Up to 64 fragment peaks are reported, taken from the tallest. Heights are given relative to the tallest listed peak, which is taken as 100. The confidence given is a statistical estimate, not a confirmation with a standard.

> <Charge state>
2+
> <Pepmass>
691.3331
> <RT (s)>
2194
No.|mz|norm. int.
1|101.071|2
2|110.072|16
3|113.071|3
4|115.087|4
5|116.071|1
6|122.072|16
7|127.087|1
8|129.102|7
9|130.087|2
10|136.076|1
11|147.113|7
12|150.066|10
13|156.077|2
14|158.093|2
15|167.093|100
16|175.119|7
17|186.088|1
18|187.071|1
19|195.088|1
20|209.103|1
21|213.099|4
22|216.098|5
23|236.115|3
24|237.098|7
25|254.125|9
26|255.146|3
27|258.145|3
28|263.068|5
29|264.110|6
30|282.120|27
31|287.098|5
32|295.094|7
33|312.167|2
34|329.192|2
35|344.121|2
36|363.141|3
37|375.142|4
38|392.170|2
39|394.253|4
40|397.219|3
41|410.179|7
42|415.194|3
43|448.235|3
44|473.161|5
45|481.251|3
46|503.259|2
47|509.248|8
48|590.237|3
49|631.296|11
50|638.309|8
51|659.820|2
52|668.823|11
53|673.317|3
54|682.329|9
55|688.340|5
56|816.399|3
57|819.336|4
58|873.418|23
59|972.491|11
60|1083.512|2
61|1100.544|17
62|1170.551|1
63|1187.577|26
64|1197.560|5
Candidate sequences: {"(cam)-HSQVGQGQSSGPR": "toss-up", "H(cam)SQVGQGQSSGPR": "toss-up"}
Localization is not certain.
Annotated peaks (top candidate):
175.119 → y1
329.192 → y3
503.259 → y5
688.340 → y7
816.399 → y8
873.418 → y9
972.491 → y10
1100.544 → y11
1187.577 → y12
195.088 → b1
282.120 → b2
410.179 → b3
509.248 → b4
158.093 → y1-NH3
255.146 → y2-NH3
312.167 → y3-NH3
1083.512 → y11-NH3
1170.551 → y12-NH3
264.110 → b2-H2O
392.170 → b3-H2O
167.093 → a1
254.125 → a2
481.251 → a4
682.329 → parent-H2O^2+
186.088 → GQ internal
216.098 → SQ internal
101.071 → imm(Q)
110.072 → imm(H)

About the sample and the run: The biological material was derived from Homo sapiens. Experimental condition: material: skin stratum corneum (tape strip); clinical group: actinic keratosis lesion. Digestion protease: trypsin. MS/MS on Q Exactive, fragmentation by HCD.